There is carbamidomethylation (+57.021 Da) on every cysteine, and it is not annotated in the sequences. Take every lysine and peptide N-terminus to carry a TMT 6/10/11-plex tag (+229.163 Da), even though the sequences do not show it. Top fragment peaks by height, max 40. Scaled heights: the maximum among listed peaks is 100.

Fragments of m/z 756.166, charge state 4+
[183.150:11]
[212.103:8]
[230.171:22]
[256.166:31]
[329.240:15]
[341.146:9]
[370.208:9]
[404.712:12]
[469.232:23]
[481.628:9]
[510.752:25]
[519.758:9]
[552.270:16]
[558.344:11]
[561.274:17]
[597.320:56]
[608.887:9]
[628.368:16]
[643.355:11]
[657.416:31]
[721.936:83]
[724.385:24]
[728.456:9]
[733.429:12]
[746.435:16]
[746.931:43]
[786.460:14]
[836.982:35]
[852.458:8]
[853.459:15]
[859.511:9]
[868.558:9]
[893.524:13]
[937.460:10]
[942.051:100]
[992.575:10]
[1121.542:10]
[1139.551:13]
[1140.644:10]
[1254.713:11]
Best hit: HTEPNETTPLTEPEKGPVETK
P(correct): 99%
Bonds covered: 11 of 20
Taxon: Rattus norvegicus
Precursor neutral mass: 3020.635 Da
Stretches of unproven order: H1-E3, P4-N5, P13-E14, G16-K21
Ion assignments:
859.511: y6
608.887: y7^2
721.936: y9^2
481.628: y9^3
786.460: y10^2
836.982: y11^2
893.524: y12^2
942.051: y13^2
628.368: y13^3
992.575: y14^2
597.320: b3
404.712: b5^2
937.460: b6
469.232: b6^2
519.758: b7^2
1139.551: b8
510.752: b7-H2O^2
1121.542: b8-H2O
561.274: b8-H2O^2
212.103: internal PN
341.146: internal EPN
230.171: intact tag

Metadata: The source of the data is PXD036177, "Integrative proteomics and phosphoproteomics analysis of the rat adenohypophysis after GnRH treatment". Sample from Rattus norvegicus. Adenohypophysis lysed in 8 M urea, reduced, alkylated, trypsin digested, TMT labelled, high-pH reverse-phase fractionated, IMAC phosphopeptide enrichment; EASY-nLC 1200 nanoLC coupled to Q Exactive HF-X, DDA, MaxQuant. The sample: material: adenohypophysis; multiplexed conditions: negative control and GnRH (gonadorelin) treated. Enzyme: trypsin. Dissociation method: HCD.